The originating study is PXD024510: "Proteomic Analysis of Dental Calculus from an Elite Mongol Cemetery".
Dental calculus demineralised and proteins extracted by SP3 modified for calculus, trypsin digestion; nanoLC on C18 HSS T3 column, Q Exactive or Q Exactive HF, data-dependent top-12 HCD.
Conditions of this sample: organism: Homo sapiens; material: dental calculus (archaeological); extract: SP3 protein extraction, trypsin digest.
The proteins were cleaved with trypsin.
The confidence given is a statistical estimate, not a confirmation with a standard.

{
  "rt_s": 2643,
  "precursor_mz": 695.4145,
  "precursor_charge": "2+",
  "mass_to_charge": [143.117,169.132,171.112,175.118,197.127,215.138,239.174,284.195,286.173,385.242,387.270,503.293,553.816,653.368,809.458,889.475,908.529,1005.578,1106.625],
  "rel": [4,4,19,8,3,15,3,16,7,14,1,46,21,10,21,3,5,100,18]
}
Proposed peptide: VAITPVGVHELVR (99%)
PTMs: none | Mass error: +0.3 ppm | Explained intensity: 98% | Cleavages seen: 8 of 12 | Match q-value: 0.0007 | Measured neutral mass: 1388.814 Da | Residues the ladder does not order: V1-A2, G7-V8, H9-E10, L11-V12
Explained peaks: 143.117 -> a2, 169.132 -> internal PV-CO, 171.112 -> b2, 175.118 -> y1, 197.127 -> internal PV, 215.138 -> internal IT, 284.195 -> b3, 286.173 -> internal AIT, 385.242 -> b4, 387.270 -> y3, 503.293 -> y9++, 553.816 -> y10++, 653.368 -> y5, 809.458 -> y7, 908.529 -> y8, 1005.578 -> y9, 1106.625 -> y10